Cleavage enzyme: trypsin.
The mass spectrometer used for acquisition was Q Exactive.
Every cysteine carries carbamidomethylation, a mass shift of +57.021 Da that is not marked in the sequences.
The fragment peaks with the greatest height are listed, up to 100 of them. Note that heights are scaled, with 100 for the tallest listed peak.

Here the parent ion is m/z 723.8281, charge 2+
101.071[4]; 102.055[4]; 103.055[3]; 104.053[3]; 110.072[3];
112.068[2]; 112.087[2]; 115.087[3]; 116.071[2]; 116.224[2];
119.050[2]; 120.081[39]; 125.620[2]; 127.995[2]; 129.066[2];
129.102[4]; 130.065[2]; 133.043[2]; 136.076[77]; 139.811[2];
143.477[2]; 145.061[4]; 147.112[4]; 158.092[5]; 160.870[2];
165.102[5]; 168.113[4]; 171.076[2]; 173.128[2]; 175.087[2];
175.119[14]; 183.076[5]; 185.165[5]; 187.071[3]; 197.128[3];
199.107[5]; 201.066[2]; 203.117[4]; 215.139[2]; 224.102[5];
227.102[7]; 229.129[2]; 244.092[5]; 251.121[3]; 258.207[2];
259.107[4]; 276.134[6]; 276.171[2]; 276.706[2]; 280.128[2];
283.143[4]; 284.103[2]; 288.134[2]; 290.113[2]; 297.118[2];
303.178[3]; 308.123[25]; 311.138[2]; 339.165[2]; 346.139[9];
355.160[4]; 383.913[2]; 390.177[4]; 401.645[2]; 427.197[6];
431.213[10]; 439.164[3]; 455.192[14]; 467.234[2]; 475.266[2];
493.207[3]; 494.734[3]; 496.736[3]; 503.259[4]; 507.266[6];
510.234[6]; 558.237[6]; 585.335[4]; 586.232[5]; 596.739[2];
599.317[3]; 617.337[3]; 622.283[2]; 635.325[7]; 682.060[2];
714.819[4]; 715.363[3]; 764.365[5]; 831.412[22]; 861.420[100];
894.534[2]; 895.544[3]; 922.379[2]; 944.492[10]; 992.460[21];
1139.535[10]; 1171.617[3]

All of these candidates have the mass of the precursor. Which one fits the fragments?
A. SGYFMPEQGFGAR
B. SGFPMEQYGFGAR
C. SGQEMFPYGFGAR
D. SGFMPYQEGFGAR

Choose A, SGYFMPEQGFGAR. Tally of matched b and y ions: 14 for A, 4 for B, 4 for C and 5 for D.

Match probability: 99%
Ions assigned:
- 861.420: y8+
- 136.076: imm. Y
- 120.081: imm. F
- 308.123: b3+
- 992.460: y9+
- 175.119: y1+
- 455.192: b4+
- 1139.535: y10+
- 431.213: y8++
- 227.102: int PE
- 635.325: y6+
- 507.266: y5+
- 558.237: a5+
- 276.134: int FGA
- 427.197: a4+
- 158.092: y1-NH3+
- 764.365: y7+
- 199.107: int PE-CO
- 586.232: b5+
- 101.071: imm. Q
- 283.143: int YF-CO
- 390.177: int QGFG
- 145.061: b2+
- 714.819: precursor-H2O++
- 102.055: imm. E
- 355.160: int PEQ
- 104.053: imm. M
- 496.736: y9++
- 303.178: y3+
- 280.128: a3+
- 129.066: int GA
- 922.379: b8-H2O+
- 311.138: int YF
- 229.129: y2-NH3+
- 290.113: b3-H2O+
- 112.087: imm. R-NH3